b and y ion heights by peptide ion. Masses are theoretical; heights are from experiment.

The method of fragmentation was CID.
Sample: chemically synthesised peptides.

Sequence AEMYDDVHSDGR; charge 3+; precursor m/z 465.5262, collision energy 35
174.087 = 4 [y3++]
175.119 = 3 [y1+]
201.087 = 114 [b2+]
232.140 = 18 [y2+]
286.133 = 6 [y5++]
332.127 = 16 [b3+]
335.667 = 62 [y6++]
347.167 = 1 [y3+]
393.180 = 23 [y7++]
434.199 = 13 [y4+]
450.694 = 35 [y8++]
481.190 = 2 [b8++]
495.191 = 4 [b4+]
524.706 = 4 [b9++]
571.258 = 6 [y5+]
582.219 = 8 [b10++]
597.746 = 1000 [y10++]
610.218 = 2 [b5+]
662.267 = 33 [y11++]
670.327 = 2 [y6+]
725.245 = 9 [b6+]
785.354 = 1 [y7+]
824.313 = 1 [b7+]
900.381 = 2 [y8+]
961.372 = 2 [b8+]
1063.444 = 1 [y9+]

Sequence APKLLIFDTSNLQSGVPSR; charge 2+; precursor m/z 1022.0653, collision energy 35
297.192 = 8 [b3+]
359.204 = 422 [y3+]
410.276 = 62 [b4+]
458.272 = 29 [y4+]
479.259 = 5 [y9++]
500.297 = 3 [b9++]
515.294 = 112 [y5+]
522.775 = 9 [y10++]
523.360 = 162 [b5+]
573.299 = 3 [y11++]
602.326 = 279 [y6+]
636.444 = 342 [b6+]
657.377 = 23 [b12++]
704.347 = 4 [y13++]
730.384 = 265 [y7+]
783.513 = 251 [b7+]
793.433 = 6 [b15++]
843.468 = 140 [y8+]
873.973 = 17 [y16++]
891.493 = 13 [b17++]
898.540 = 335 [b8+]
935.009 = 7 [b18++]
938.020 = 596 [y17++]
957.511 = 232 [y9+]
986.547 = 96 [y18++]
999.587 = 241 [b9+]
1044.543 = 218 [y10+]
1086.619 = 103 [b10+]
1145.591 = 491 [y11+]
1200.662 = 105 [b11+]
1260.618 = 397 [y12+]
1313.746 = 212 [b12+]
1407.686 = 831 [y13+]
1441.805 = 268 [b13+]
1520.770 = 351 [y14+]
1528.837 = 105 [b14+]
1585.858 = 38 [b15+]
1633.854 = 190 [y15+]
1684.927 = 1000 [b16+]
1746.938 = 101 [y16+]
1781.980 = 15 [b17+]
1869.012 = 37 [b18+]
1875.033 = 9 [y17+]

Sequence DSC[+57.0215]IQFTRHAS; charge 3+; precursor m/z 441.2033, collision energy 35
177.087 = 9 [y2+]
203.066 = 102 [b2+]
286.151 = 24 [y5++]
314.146 = 16 [y3+]
359.685 = 104 [y6++]
363.097 = 60 [b3+]
423.714 = 580 [y7++]
470.247 = 13 [y4+]
476.181 = 28 [b4+]
480.257 = 545 [y8++]
504.732 = 19 [b8++]
560.272 = 1000 [y9++]
571.295 = 35 [y5+]
573.261 = 29 [b9++]
603.788 = 39 [y10++]
604.240 = 47 [b5+]
608.780 = 661 [b10++]
718.363 = 24 [y6+]
751.308 = 10 [b6+]
846.422 = 4 [y7+]
852.356 = 1 [b7+]
1008.457 = 1 [b8+]

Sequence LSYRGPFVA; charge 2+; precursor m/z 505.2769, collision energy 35
189.123 = 49 [y2+]
201.123 = 25 [b2+]
336.192 = 3 [y3+]
337.685 = 1 [b6++]
364.187 = 1 [b3+]
405.219 = 23 [y7++]
411.219 = 40 [b7++]
433.245 = 16 [y4+]
448.735 = 10 [y8++]
460.753 = 1000 [b8++]
490.266 = 30 [y5+]
520.288 = 40 [b4+]
577.309 = 17 [b5+]
646.367 = 20 [y6+]
674.362 = 6 [b6+]
809.430 = 91 [y7+]
821.430 = 172 [b7+]
896.462 = 23 [y8+]
920.499 = 21 [b8+]

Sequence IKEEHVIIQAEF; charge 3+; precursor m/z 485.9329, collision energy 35
166.086 = 152 [y1+]
186.118 = 1 [b3++]
242.186 = 3 [b2+]
295.129 = 11 [y2+]
319.169 = 1 [b5++]
366.166 = 7 [y3+]
368.703 = 3 [b6++]
371.229 = 3 [b3+]
425.245 = 25 [b7++]
481.787 = 1 [b8++]
494.225 = 3 [y4+]
543.285 = 1 [y9++]
581.335 = 106 [b10++]
607.309 = 2 [y5+]
637.330 = 20 [b5+]
645.856 = 1000 [b11++]
671.854 = 4 [y11++]
720.393 = 1 [y6+]
736.399 = 2 [b6+]
819.461 = 1 [y7+]
849.483 = 2 [b7+]
962.567 = 3 [b8+]
1090.625 = 1 [b9+]
1161.663 = 1 [b10+]

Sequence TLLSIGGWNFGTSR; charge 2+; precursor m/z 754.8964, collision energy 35
215.139 = 11 [b2+]
262.151 = 28 [y2+]
328.223 = 60 [b3+]
363.199 = 44 [y3+]
415.255 = 77 [b4+]
420.220 = 133 [y4+]
434.209 = 1 [y7++]
462.720 = 9 [y8++]
491.230 = 9 [y9++]
528.339 = 69 [b5+]
547.773 = 32 [y10++]
567.289 = 201 [y5+]
585.361 = 37 [b6+]
591.289 = 63 [y11++]
642.382 = 38 [b7+]
647.831 = 351 [y12++]
681.331 = 224 [y6+]
828.461 = 35 [b8+]
867.411 = 139 [y7+]
924.432 = 343 [y8+]
942.504 = 38 [b9+]
981.454 = 1000 [y9+]
1089.573 = 48 [b10+]
1094.538 = 157 [y10+]
1146.594 = 18 [b11+]
1181.570 = 223 [y11+]
1247.642 = 30 [b12+]
1294.654 = 46 [y12+]
1334.674 = 9 [b13+]

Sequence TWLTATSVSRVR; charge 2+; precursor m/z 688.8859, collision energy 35
274.187 = 123 [y2+]
288.134 = 1000 [b2+]
352.214 = 27 [y6++]
401.218 = 228 [b3+]
402.738 = 39 [y7++]
430.288 = 105 [y3+]
438.257 = 141 [y8++]
488.780 = 280 [y9++]
502.266 = 106 [b4+]
517.320 = 183 [y4+]
545.322 = 512 [y10++]
552.296 = 41 [b10++]
573.303 = 81 [b5+]
601.830 = 80 [b11++]
616.389 = 249 [y5+]
638.362 = 369 [y11++]
674.351 = 229 [b6+]
703.421 = 250 [y6+]
761.383 = 44 [b7+]
804.469 = 398 [y7+]
860.451 = 24 [b8+]
875.506 = 265 [y8+]
947.483 = 17 [b9+]
976.553 = 429 [y9+]
1089.637 = 268 [y10+]
1103.584 = 363 [b10+]
1202.653 = 756 [b11+]
1275.717 = 6 [y11+]